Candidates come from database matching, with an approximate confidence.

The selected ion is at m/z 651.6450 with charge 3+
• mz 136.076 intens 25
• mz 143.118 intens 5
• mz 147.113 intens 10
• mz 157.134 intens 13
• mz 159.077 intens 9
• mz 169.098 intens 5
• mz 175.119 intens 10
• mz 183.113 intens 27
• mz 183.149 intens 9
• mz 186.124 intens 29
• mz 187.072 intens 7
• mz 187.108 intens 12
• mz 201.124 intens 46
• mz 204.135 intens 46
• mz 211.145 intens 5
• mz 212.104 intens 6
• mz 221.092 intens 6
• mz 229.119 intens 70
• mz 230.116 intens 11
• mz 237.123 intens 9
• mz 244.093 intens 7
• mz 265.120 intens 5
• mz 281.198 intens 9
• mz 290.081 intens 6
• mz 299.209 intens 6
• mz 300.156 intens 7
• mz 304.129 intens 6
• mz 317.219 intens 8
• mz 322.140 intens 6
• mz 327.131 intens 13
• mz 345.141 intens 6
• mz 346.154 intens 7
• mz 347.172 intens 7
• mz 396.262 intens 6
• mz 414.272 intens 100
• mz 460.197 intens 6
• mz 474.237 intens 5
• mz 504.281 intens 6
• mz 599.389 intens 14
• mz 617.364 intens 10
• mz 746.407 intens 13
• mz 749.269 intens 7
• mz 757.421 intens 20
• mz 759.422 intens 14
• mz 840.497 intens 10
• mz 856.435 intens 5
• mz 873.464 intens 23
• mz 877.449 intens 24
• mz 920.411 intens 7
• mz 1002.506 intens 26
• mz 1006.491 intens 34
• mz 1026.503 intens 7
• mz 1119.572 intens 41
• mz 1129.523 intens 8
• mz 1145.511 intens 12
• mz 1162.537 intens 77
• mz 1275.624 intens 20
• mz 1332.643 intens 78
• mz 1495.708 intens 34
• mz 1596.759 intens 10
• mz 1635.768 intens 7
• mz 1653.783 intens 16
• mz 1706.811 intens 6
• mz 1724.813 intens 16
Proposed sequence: LDAGTYGLC(cam)ENC(cam)GKPIGK [0.99]
Modifications: carbamidomethylation on C9 and carbamidomethylation on C12
Chemical formula: C82H133N23O28S2
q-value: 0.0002
Protein's organism: Streptomyces rimosus
Observed mass: 1951.913 Da
Fragment annotation:
147.113  y1+
204.135  y2+
317.219  y3+
414.272  y4+
599.389  y6+
759.422  y7+
873.464  y8+
1002.506  y9+
1162.537  y10+
1275.624  y11+
1332.643  y12+
1495.708  y13+
1596.759  y14+
1653.783  y15+
1724.813  y16+
229.119  b2+
300.156  b3+
186.124  y2-H2O+
187.108  y2-NH3+
299.209  y3-H2O+
396.262  y4-H2O+
856.435  y8-NH3+
1145.511  y10-NH3+
1635.768  y15-H2O+
1706.811  y16-H2O+
201.124  a2+
159.077  int. GT
183.149  int. PI-CO
187.072  int. DA
211.145  int. PI
212.104  int. AGT-H2O
221.092  int. YG
230.116  int. AGT
237.123  int. TY-CO
244.093  int. EN
265.120  int. TY
290.081  int. C(cam)E
304.129  int. GTY-H2O
322.140  int. GTY
345.141  int. DAGT
346.154  int. C(cam)GK
460.197  int. NC(cam)GK
136.076  immonium Y

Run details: This sample is of Streptomyces rimosus subsp. rimosus origin. Experimental condition: material: cells. Digestion protease: trypsin. Measurements were performed with Q Exactive HF as the instrument. Fragment peaks have been charge-reduced to 1+ wherever their charge could be determined.